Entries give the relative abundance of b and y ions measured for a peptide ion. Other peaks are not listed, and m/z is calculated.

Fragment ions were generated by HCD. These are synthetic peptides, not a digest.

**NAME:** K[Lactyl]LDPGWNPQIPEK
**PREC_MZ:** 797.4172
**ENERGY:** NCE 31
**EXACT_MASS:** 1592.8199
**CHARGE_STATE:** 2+
m/z & intensity & label \\
147.113 & 49 & y1 \\
276.155 & 16 & y2 \\
314.207 & 37 & b2 \\
373.208 & 100 & y3 \\
413.227 & 4 & y7(2+) \\
429.234 & 66 & b3 \\
534.777 & 2 & y9(2+) \\
583.304 & 17 & y10(2+) \\
583.309 & 17 & b5 \\
711.404 & 44 & y6 \\
769.388 & 9 & b6 \\
825.446 & 9 & y7 \\
883.431 & 18 & b7 \\
1011.526 & 3 & y8 \\
1068.547 & 10 & y9 \\
1108.542 & 1 & b9 \\
1165.600 & 36 & y10 \\
1221.626 & 2 & b10 \\
1280.627 & 9 & y11 \\
1393.711 & 2 & y12 \\

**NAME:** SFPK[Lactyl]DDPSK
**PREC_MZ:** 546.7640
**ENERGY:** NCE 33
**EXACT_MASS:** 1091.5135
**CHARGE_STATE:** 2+
m/z & intensity & label \\
147.113 & 9 & y1 \\
234.145 & 7 & y2 \\
235.108 & 12 & b2 \\
281.129 & 2 & y5(2+) \\
331.198 & 54 & y3 \\
429.714 & 64 & y7(2+) \\
446.225 & 6 & y4 \\
503.248 & 1 & y8(2+) \\
561.251 & 9 & y5 \\
761.368 & 10 & y6 \\
858.420 & 100 & y7 \\

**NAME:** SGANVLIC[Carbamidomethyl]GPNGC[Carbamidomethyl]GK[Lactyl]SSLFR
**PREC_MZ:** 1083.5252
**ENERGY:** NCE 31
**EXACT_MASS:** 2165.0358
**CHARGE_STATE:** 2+
m/z & intensity & label \\
145.061 & 1 & b2 \\
175.119 & 12 & y1 \\
216.098 & 6 & b3 \\
322.187 & 3 & y2 \\
330.141 & 11 & b4 \\
429.209 & 21 & b5 \\
435.271 & 3 & y3 \\
522.303 & 3 & y4 \\
542.293 & 21 & b6 \\
609.336 & 9 & y5 \\
655.377 & 8 & b7 \\
676.325 & 2 & y12(2+) \\
756.340 & 1 & y13(2+) \\
809.452 & 2 & y6 \\
815.408 & 1 & b8 \\
866.473 & 5 & y7 \\
872.429 & 4 & b9 \\
975.980 & 1 & y17(2+) \\
1083.525 & 3 & y9 \\
1140.547 & 100 & b12 \\
1197.568 & 1 & y10 \\
1351.642 & 9 & y12 \\
1511.673 & 1 & y13 \\
1950.952 & 1 & y17 \\

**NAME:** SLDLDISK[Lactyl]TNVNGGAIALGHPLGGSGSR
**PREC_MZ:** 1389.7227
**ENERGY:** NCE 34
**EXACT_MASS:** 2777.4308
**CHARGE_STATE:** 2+
m/z & intensity & label \\
175.119 & 7 & y1 \\
201.123 & 8 & b2 \\
316.150 & 22 & b3 \\
429.234 & 7 & b4 \\
463.226 & 8 & y5 \\
520.247 & 22 & y6 \\
544.261 & 20 & b5 \\
657.345 & 8 & b6 \\
730.384 & 100 & y8 \\
867.443 & 13 & y9 \\
867.456 & 13 & y19(2+) \\
924.465 & 36 & y10 \\
1037.549 & 17 & y11 \\
1108.586 & 24 & y12 \\
1221.670 & 14 & y13 \\
1406.750 & 23 & y16 \\
1520.793 & 16 & y17 \\
1619.861 & 9 & y18 \\
1733.904 & 10 & y19 \\

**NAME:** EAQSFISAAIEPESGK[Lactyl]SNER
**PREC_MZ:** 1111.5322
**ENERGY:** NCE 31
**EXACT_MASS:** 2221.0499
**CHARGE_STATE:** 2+
m/z & intensity & label \\
175.119 & 43 & y1 \\
201.087 & 9 & b2 \\
304.162 & 2 & y2 \\
329.146 & 9 & b3 \\
505.237 & 3 & y4 \\
563.246 & 24 & b5 \\
659.318 & 15 & y11(2+) \\
676.330 & 13 & b6 \\
705.353 & 13 & y5 \\
762.374 & 3 & y6 \\
763.362 & 5 & b7 \\
834.399 & 6 & b8 \\
849.406 & 6 & y7 \\
859.418 & 3 & b16(2+) \\
903.947 & 1 & y16(2+) \\
905.436 & 16 & b9 \\
947.463 & 4 & y17(2+) \\
1018.520 & 3 & b10 \\
1075.501 & 100 & y9 \\
1147.563 & 5 & b11 \\
1204.544 & 24 & y10 \\
1317.628 & 12 & y11 \\
1388.665 & 25 & y12 \\
1459.702 & 6 & y13 \\
1460.690 & 23 & b14 \\
1517.712 & 1 & b15 \\
1546.734 & 13 & y14 \\
1659.818 & 5 & y15 \\
1918.903 & 2 & b18 \\

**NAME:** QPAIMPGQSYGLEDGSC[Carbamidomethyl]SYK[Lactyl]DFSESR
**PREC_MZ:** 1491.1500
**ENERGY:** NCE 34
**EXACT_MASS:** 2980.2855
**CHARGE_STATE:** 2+
m/z & intensity & label \\
175.119 & 52 & y1 \\
262.151 & 68 & y2 \\
478.226 & 76 & y4 \\
625.294 & 87 & y5 \\
740.321 & 100 & y6 \\
940.437 & 71 & y7 \\

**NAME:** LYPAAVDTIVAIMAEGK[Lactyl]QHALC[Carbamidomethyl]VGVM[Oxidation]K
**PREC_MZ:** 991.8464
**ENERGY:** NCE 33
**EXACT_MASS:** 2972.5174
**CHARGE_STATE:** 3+
m/z & intensity & label \\
147.113 & 100 & y1 \\
277.155 & 41 & b2 \\
294.148 & 90 & y2 \\
445.245 & 43 & b4 \\
450.238 & 94 & y4 \\